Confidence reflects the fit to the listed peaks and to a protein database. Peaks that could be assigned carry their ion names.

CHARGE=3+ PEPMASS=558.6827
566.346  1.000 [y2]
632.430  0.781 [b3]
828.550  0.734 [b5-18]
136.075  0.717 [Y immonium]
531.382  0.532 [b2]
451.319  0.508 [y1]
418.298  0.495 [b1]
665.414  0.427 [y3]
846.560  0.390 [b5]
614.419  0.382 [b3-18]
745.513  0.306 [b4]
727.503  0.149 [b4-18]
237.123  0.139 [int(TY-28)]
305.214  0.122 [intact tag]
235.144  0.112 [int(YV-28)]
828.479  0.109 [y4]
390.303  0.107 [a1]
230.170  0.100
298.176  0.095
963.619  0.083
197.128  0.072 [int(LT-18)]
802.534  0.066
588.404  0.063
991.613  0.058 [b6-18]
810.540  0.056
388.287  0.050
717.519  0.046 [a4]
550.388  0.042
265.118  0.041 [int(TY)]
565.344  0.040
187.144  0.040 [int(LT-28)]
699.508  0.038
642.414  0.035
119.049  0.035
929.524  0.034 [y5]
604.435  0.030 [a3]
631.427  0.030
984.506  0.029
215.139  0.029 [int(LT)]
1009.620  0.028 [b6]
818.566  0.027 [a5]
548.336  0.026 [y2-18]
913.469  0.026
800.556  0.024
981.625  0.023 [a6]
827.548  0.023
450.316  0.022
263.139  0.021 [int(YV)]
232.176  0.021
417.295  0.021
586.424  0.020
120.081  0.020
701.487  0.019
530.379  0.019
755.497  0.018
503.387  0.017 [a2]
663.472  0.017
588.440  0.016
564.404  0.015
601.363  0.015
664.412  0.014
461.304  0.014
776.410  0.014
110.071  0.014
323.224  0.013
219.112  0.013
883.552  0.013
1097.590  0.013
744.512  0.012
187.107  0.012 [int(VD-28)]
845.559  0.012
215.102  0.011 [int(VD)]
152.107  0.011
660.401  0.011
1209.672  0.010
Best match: [TMTpro]-ILTLTYVDK[TMTpro] [99%]
Mods: a TMTpro tag on the N-terminus and a TMTpro tag on K9
Chemical formula: C66[13C]14H134N12[15N]4O21
Error: +0.1 ppm
Bonds covered: 8 of 8

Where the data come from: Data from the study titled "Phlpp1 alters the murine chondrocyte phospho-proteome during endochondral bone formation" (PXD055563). The sample material stems from Mus musculus. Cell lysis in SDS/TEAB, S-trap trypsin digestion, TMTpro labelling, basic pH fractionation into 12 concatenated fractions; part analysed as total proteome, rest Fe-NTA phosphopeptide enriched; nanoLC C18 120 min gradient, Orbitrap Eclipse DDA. The proteins had been digested by trypsin.